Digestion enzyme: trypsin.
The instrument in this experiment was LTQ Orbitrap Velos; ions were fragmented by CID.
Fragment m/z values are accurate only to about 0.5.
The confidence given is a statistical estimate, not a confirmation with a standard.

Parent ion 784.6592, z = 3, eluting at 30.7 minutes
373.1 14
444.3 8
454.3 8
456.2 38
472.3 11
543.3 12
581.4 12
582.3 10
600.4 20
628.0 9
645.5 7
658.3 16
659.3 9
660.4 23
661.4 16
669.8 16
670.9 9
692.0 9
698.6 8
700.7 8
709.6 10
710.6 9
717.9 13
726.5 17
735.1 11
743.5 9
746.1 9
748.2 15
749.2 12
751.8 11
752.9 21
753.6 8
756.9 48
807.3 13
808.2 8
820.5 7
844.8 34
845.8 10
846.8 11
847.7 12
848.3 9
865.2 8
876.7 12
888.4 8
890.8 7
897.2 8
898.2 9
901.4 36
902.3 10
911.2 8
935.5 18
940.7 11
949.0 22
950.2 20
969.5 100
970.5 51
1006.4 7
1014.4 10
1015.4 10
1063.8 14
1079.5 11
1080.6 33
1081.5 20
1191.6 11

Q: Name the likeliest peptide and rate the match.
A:
  HGM[Oxidation]NGFFQQQM[Oxidation]IY[Phospho]DSPPSR (0.98)

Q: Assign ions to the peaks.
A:
b4 or y4 456.2
y5 543.3
y9²⁺ 581.4
y10²⁺ 645.5
y6 658.3
y6+i 659.3
b6 660.4
b11²⁺ 669.8
y11²⁺ 709.6
b12²⁺ 726.5
b7 807.3
b7+i 808.2
y13²⁺ 846.8
y7 901.4
y7+i 902.3
b8 935.5
y15²⁺ or b15²⁺ 949.0
y16²⁺ 1006.4
y8 1014.4
y17²⁺ 1079.5
b18-H2O²⁺ 1080.6
b10 1191.6

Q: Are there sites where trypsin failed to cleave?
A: It has none.

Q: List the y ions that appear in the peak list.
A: y5, y6, y7, y8, y9, y10, y11, y13, y16 and y17.

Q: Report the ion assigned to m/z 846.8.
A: m/z 846.8 is assigned as y13²⁺, that is, the last 13 residues (FQQQMIYDSPPSR), charge 2+.

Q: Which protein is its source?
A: GRB2-associated-binding protein 1 (GAB1, Q13480), residues 230 to 248.